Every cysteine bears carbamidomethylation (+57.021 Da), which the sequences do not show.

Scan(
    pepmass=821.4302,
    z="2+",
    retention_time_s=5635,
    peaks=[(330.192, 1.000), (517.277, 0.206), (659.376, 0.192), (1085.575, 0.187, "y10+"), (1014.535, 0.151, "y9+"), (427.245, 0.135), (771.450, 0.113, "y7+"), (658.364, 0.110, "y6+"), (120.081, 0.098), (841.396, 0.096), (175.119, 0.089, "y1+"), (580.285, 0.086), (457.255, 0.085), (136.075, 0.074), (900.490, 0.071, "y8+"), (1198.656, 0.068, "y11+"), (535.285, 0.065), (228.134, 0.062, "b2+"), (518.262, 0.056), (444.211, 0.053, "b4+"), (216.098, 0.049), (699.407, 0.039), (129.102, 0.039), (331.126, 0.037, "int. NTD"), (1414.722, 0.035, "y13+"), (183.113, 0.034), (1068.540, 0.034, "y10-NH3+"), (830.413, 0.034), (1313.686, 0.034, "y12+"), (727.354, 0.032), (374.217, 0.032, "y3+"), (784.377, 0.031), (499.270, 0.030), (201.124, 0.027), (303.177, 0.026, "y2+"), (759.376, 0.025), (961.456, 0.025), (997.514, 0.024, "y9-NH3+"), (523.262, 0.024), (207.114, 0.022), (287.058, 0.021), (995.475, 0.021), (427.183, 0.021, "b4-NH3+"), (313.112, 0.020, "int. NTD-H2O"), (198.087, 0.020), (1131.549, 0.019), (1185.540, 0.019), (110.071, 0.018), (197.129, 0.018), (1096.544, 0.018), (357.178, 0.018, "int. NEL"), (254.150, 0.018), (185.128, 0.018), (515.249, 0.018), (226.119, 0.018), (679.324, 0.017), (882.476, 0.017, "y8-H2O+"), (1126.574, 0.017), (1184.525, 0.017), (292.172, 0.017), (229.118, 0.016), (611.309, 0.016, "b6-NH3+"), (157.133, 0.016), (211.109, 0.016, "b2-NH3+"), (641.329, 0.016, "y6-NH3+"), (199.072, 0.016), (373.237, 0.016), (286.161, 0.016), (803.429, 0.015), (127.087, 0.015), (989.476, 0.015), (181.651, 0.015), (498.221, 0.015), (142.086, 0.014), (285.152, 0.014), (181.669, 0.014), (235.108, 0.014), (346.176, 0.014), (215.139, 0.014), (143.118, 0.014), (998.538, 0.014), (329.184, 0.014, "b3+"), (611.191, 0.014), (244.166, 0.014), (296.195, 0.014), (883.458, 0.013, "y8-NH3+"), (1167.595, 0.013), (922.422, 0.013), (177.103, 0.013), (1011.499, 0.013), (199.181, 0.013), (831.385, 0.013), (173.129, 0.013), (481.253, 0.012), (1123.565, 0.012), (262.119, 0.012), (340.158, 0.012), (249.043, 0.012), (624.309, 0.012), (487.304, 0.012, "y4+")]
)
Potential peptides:
* INTDLANELGNLAQR - 0.99
Chemical formula: C68H116N22O25
Error: -1.4 ppm
Matched intensity: 28%
Backbone bonds with an ion: 12 of 14
Source protein: Methionine--tRNA ligase (metG, P9WFU5)
Protein positions: 347-361
Species: Mycobacterium tuberculosis

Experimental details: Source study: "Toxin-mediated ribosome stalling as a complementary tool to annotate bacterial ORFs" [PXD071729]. The sample was obtained from Mycobacterium tuberculosis H37Rv. Proteins were proteolysed with trypsin. Mass spectrometer used: Orbitrap Eclipse.